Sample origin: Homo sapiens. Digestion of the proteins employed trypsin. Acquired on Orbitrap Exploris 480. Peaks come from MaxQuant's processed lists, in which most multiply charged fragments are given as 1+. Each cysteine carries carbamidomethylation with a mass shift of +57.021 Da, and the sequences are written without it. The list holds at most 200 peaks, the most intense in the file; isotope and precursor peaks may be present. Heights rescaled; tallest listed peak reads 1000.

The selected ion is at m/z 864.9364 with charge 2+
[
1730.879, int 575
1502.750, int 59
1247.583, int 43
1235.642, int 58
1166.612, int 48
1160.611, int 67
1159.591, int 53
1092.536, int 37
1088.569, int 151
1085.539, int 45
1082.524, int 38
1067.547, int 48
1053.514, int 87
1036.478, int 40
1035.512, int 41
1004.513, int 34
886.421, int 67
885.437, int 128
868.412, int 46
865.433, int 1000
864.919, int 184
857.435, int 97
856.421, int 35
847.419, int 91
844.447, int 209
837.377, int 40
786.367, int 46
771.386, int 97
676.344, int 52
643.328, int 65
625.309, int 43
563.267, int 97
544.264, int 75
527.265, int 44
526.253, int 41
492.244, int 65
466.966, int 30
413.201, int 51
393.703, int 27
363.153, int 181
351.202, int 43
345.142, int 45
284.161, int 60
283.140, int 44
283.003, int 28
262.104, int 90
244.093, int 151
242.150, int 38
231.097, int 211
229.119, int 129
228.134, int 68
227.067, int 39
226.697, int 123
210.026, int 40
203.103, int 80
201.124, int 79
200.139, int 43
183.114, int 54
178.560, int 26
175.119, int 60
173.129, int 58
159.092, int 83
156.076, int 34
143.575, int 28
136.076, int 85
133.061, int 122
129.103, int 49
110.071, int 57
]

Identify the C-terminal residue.
The residue is asparagine (N).

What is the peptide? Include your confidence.
VELSDVQNPAISITEN
Assignment confidence: 0.99

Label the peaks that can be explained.
133.061 y1+ | 262.104 y2+ | 363.153 y3+ | 563.267 y5+ | 676.344 y6+ | 844.447 y8+ | 229.119 b2+ | 544.264 b5+ | 643.328 b6+ | 771.386 b7+ | 885.437 b8+ | 1053.514 b10+ | 1166.612 b11+ | 244.093 y2-H2O+ | 345.142 y3-H2O+ | 526.253 b5-H2O+ | 625.309 b6-H2O+ | 868.412 b8-NH3+ | 1035.512 b10-H2O+ | 1036.478 b10-NH3+ | 1235.642 b12-H2O+ | 201.124 a2+ | 857.435 a8+ | 856.421 precursor-NH3++ | 283.140 internal-NPA